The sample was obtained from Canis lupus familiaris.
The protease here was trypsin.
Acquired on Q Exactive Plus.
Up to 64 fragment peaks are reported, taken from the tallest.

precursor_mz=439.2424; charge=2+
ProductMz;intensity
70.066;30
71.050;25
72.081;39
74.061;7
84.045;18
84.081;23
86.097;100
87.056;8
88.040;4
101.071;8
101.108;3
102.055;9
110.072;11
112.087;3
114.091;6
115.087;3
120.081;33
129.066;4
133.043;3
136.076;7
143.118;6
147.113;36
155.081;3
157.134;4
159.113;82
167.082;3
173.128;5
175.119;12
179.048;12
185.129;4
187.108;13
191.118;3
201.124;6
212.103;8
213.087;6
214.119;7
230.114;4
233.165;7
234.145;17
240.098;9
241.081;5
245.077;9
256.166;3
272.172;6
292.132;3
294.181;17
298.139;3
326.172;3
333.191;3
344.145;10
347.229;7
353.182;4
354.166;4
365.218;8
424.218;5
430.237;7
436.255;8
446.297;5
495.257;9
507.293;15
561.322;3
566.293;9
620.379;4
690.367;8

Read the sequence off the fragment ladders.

The precursor's neutral mass is 876.470 Da, given m/z 439.2424 and charge 2+.

y ions read from the C-terminal end; the starting point is water plus a proton (19.018):
y1 147.113: +128.095 = K
y2 294.181: +147.068 = F
y3 365.218: +71.037 = A
y4 436.255: +71.037 = A
y5 507.293: +71.038 = A
y6 620.379: +113.086 = L/I
Last y ion to MH+: 257.10 = a gap consistent with A + W, or C(+57.02) + P, or E + Q

From these steps alone: (257.10 Da)LAAAFK. I and L are not distinguished.

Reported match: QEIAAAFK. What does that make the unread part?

257.10 = QE (calculated 257.101)
Its calculated mass is 876.471 Da, and the precursor gives 876.470.

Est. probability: 99%
Fragment annotation: 84.05 = imm E-H2O, 84.08 = imm K-NH3, 86.10 = imm L/I, 101.07 = a1, 101.11 = imm K, 102.06 = imm E, 120.08 = imm F, 147.11 = y1, 214.12 = internal-AAA, 230.11 = a2, 240.10 = b2-H2O, 241.08 = b2-NH3, 256.17 = internal-IAA, 294.18 = y2, 353.18 = b3-H2O, 354.17 = b3-NH3, 365.22 = y3, 424.22 = b4-H2O, 430.24 = prec-H2O++, 436.26 = y4, 495.26 = b5-H2O, 507.29 = y5, 566.29 = b6-H2O, 620.38 = y6